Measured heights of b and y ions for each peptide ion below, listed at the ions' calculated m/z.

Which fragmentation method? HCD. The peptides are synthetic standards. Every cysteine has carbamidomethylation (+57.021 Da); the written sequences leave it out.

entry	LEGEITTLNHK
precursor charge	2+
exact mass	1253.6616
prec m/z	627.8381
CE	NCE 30
Product m/z,Rel. Int.,assignment
147.11,53,y(1)
243.13,57,b(2)
284.17,13,y(2)
300.16,23,b(3)
398.21,18,y(3)
429.20,32,b(4)
506.77,33,y(9)++
511.30,12,y(4)
571.30,25,y(10)++
612.35,14,y(5)
713.39,83,y(6)
826.48,45,y(7)
1012.54,100,y(9)
1141.58,14,y(10)
//

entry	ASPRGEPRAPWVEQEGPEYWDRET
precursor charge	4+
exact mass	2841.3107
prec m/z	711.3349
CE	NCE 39
Product m/z,Rel. Int.,assignment
120.07,30,y(1)
159.08,19,b(2)
256.13,6,b(3)
405.21,44,y(3)
412.23,10,b(4)
426.23,14,b(8)++
510.27,14,b(10)++
520.24,57,y(4)
548.24,9,y(8)++
598.29,55,b(6)
603.31,50,b(11)++
652.85,41,b(12)++
706.32,83,y(5)
717.37,100,b(13)++
781.40,40,b(14)++
845.92,16,b(15)++
869.38,62,y(6)
874.43,48,b(16)++
987.48,20,b(18)++
998.42,24,y(7)
1095.47,24,y(8)
1152.50,14,y(9)
//

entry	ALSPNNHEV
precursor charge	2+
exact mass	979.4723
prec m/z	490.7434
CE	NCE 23
Product m/z,Rel. Int.,assignment
118.09,1,y(1)
185.13,52,b(2)
247.13,1,y(2)
272.16,30,b(3)
355.17,31,y(6)++
384.19,2,y(3)
398.68,88,y(7)++
432.20,1,b(8)++
455.22,4,y(8)++
498.23,3,y(4)
612.27,5,y(5)
709.33,71,y(6)
734.36,1,b(7)
796.36,100,y(7)
863.40,1,b(8)
909.44,1,y(8)
//

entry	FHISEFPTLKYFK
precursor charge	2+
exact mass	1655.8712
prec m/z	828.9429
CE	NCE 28
Product m/z,Rel. Int.,assignment
147.11,6,y(1)
285.13,100,b(2)
294.18,10,y(2)
398.22,60,b(3)
457.24,12,y(3)
485.25,6,b(4)
585.34,7,y(4)
614.29,11,b(5)
682.36,7,b(11)++
686.88,4,y(11)++
698.42,2,y(5)
755.41,25,y(12)++
761.36,19,b(6)
896.52,29,y(7)
1043.59,17,y(8)
1072.55,6,b(9)
1172.64,5,y(9)
1200.64,5,b(10)
1259.67,51,y(10)
1372.75,49,y(11)
//

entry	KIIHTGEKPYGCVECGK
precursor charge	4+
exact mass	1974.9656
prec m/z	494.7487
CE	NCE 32
Product m/z,Rel. Int.,assignment
147.11,27,y(1)
204.13,20,y(2)
246.67,5,b(4)++
296.64,4,y(5)++
297.19,3,b(5)++
303.18,2,b(8)+++
355.27,5,b(3)
364.16,39,y(3)
376.66,4,y(6)++
408.90,8,b(11)+++
454.27,6,b(8)++
462.24,8,b(12)+++
492.33,10,b(4)
493.21,40,y(4)
495.26,100,b(13)+++
535.23,31,y(9)++
538.28,7,b(14)+++
541.24,27,y(14)+++
578.94,8,y(15)+++
592.28,30,y(5)
599.27,9,y(10)++
610.63,23,b(16)+++
616.63,19,y(16)+++
663.79,5,y(11)++
692.31,22,y(12)++
742.83,21,y(13)++
752.31,10,y(6)
809.33,15,y(7)
811.36,7,y(14)++
972.39,4,y(8)
1069.44,14,y(9)
//

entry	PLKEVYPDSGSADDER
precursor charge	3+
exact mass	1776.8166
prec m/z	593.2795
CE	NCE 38
Product m/z,Rel. Int.,assignment
175.12,23,y(1)
211.14,12,b(2)
234.64,1,b(4)++
284.18,1,b(5)++
303.13,1,y(5)++
304.16,100,y(2)
339.24,10,b(3)
346.65,1,y(6)++
365.71,2,b(6)++
414.24,1,b(7)++
419.19,26,y(3)
468.28,19,b(4)
471.75,3,b(8)++
524.71,10,y(10)++
534.22,23,y(4)
567.35,16,b(5)
605.25,27,y(5)
692.28,22,y(6)
730.41,15,b(6)
749.31,31,y(7)
836.34,48,y(8)
942.49,1,b(8)
951.36,26,y(9)
1048.42,16,y(10)
1211.48,1,y(11)
1310.55,1,y(12)
//

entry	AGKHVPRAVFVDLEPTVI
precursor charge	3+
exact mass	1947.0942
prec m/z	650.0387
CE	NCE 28
Product m/z,Rel. Int.,assignment
132.10,8,y(1)
231.17,10,y(2)
257.16,1,b(3)
332.22,1,y(3)
394.22,1,b(4)
429.27,10,y(4)
458.78,1,b(9)++
493.29,5,b(5)
532.31,1,b(10)++
558.31,1,y(5)
581.85,4,b(11)++
639.36,20,b(12)++
695.90,22,b(13)++
760.42,100,b(14)++
786.42,1,y(7)
808.95,3,b(15)++
859.47,18,b(16)++
909.01,5,b(17)++
916.55,1,b(9)
1063.62,1,b(10)
1162.68,1,b(11)
1277.71,2,b(12)
1390.80,1,b(13)
1519.84,3,b(14)
//

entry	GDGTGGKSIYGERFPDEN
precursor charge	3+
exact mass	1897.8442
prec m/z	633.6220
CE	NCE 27
Product m/z,Rel. Int.,assignment
133.06,100,y(1)
173.06,28,b(2)
230.08,9,b(3)
262.10,8,y(2)
330.65,1,b(8)++
331.12,9,b(4)
377.13,2,y(3)
387.19,1,b(9)++
388.15,2,b(5)
445.17,2,b(6)
468.72,1,b(10)++
474.18,18,y(4)
482.21,2,y(8)++
497.24,1,b(11)++
563.74,6,y(9)++
573.26,5,b(7)
621.25,7,y(5)
639.81,20,b(13)++
660.29,8,b(8)
713.34,23,b(14)++
727.85,1,y(12)++
756.36,7,y(13)++
761.87,3,b(15)++
773.38,22,b(9)
777.35,7,y(6)
784.87,26,y(14)++
819.38,38,b(16)++
835.39,7,y(15)++
863.91,25,y(16)++
883.90,69,b(17)++
906.40,4,y(7)
936.44,3,b(10)
963.42,23,y(8)
993.46,1,b(11)
1122.51,1,b(12)
1126.48,10,y(9)
1239.56,1,y(10)
1326.60,2,y(11)
//

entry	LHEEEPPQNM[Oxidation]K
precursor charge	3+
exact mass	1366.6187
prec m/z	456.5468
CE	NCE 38
Product m/z,Rel. Int.,assignment
147.11,23,y(1)
251.15,100,b(2)
294.15,17,y(2)
317.15,9,y(5)++
365.68,18,y(6)++
380.19,68,b(3)
408.19,34,y(3)
509.24,51,b(4)
536.25,16,y(4)
633.30,52,y(5)
638.28,63,b(5)
730.36,8,y(6)
//

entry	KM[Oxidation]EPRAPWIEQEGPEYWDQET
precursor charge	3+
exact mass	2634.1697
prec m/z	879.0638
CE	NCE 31
Product m/z,Rel. Int.,assignment
120.07,40,y(1)
249.11,16,y(2)
276.14,8,b(2)
329.67,4,b(5)++
365.19,5,b(6)++
377.17,16,y(3)
405.18,13,b(3)
492.19,9,y(4)
506.76,27,b(8)++
563.30,31,b(9)++
627.82,32,b(10)++
658.33,18,b(5)
678.27,7,y(5)
691.85,33,b(11)++
729.37,9,b(6)
756.37,46,b(12)++
784.88,49,b(13)++
833.41,13,b(14)++
897.93,100,b(15)++
979.46,85,b(16)++
1012.50,13,b(8)
1067.43,4,y(8)
1072.50,26,b(17)++
1124.45,6,y(9)
1130.01,28,b(18)++
1194.04,16,b(19)++
1254.63,13,b(10)
1382.69,6,b(11)
1511.73,9,b(12)
1568.75,5,b(13)
//

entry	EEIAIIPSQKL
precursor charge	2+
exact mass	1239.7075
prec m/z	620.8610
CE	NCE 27
Product m/z,Rel. Int.,assignment
132.10,15,y(1)
259.09,34,b(2)
260.20,4,y(2)
372.18,15,b(3)
388.26,2,y(3)
443.21,19,b(4)
475.29,3,y(4)
556.30,18,b(5)
572.34,100,y(5)
669.38,6,b(6)
685.42,54,y(6)
798.51,28,y(7)
869.55,40,y(8)
982.63,16,y(9)
//

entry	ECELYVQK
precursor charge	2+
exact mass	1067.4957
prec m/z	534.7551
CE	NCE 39
Product m/z,Rel. Int.,assignment
147.11,61,y(1)
269.16,2,y(4)++
275.17,100,y(2)
290.08,56,b(2)
374.24,91,y(3)
419.12,15,b(3)
532.21,2,b(4)
537.30,84,y(4)
650.39,37,y(5)
779.43,28,y(6)
939.46,2,y(7)
//

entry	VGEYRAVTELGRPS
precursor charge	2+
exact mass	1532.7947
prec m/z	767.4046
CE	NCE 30
Product m/z,Rel. Int.,assignment
203.10,27,y(2)
286.14,8,b(3)
416.23,5,y(4)
529.31,22,y(5)
624.84,94,y(11)++
658.35,9,y(6)
666.36,100,b(12)++
714.88,14,b(13)++
759.40,28,y(7)
858.47,7,y(8)
929.51,16,y(9)
1005.50,23,b(9)
1118.58,5,b(10)
//

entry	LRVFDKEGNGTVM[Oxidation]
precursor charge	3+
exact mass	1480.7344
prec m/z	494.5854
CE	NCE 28
Product m/z,Rel. Int.,assignment
166.05,100,y(1)
265.12,10,y(2)
270.19,6,b(2)
444.75,7,b(7)++
473.26,80,b(8)++
516.33,9,b(4)
558.79,3,b(10)++
609.32,13,b(11)++
631.36,13,b(5)
658.85,25,b(12)++
684.83,10,y(12)++
759.45,4,b(6)
888.49,2,b(7)
//